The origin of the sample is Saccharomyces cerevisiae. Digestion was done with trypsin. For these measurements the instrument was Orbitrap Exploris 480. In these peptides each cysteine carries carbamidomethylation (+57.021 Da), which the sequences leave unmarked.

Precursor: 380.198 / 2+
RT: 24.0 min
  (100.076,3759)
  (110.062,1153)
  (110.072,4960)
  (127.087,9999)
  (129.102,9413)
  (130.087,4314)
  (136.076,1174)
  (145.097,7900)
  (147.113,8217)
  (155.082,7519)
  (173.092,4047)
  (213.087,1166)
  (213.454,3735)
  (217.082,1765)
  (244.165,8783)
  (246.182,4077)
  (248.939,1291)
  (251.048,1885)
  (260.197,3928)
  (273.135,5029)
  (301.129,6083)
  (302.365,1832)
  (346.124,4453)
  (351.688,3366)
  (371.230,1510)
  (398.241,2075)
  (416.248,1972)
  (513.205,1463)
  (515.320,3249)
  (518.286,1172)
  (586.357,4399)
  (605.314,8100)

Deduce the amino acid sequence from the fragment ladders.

The 2+ precursor at m/z 380.198 corresponds to a neutral mass of 758.381 Da.

We read the y series from the C-terminus, starting from water plus a proton (19.018):
y1 147.113: +128.095 = K
y2 260.197: +113.084 = L/I
y4 518.286: +258.089 = maybe E + E
y5 605.314: +87.028 = S
Going from the last y ion to the whole peptide (MH+): 154.07 = a gap that may be G + P (this step gives no order)

The steps fix [gap 154.07]S[gap 258.089]LK, where a mass stands for residues that they leave open. Any L could be I.

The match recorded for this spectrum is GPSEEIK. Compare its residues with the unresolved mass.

154.07 = GP (calculated 154.074)
258.089 = EE (calculated 258.085)
Calculated mass 758.381 Da; observed 758.381 Da.

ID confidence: very high
Interpreted peaks: 127.087 (a2), 129.102 (y1-18), 147.113 (y1), 605.314 (y5), 155.082 (b2), 346.124 (internal-SEE), 130.087 (y1-17), 260.197 (y2), 351.688 (y6(2+)), 371.230 (y3-18), 518.286 (y4)